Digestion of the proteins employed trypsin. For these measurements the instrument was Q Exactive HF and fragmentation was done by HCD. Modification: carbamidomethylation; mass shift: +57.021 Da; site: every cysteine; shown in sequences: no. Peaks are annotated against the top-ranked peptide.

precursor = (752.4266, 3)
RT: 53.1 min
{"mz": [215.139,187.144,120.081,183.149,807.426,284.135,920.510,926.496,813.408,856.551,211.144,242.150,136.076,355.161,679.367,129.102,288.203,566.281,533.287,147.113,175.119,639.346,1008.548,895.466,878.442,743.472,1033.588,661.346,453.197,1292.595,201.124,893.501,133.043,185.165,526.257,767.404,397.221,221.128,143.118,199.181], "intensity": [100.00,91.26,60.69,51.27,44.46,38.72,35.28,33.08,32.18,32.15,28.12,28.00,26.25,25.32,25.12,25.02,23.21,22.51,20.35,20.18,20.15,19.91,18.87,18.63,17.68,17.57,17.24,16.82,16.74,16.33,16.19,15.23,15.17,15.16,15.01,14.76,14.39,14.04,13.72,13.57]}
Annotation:
284.135: y3
397.221: y4
526.257: y5
639.346: y6
767.404: y7
895.466: y8
1008.548: y9
215.139: b2
893.501: b8
878.442: y8-NH3
187.144: a2
453.197: PPEE internal
566.281: PPEEL internal
679.367: PPEELL internal
Proposed sequence: TLLPPEELLQILQQIELHAG, 90%
Mods: none
Precursor mass error: +0.3 ppm
Backbone bonds with an ion: 9 of 19
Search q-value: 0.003
Cleavage: one end was not made by the enzyme
Order not fixed by the main ion series: T1-L2, L3-L8, L9-I11, H18-G20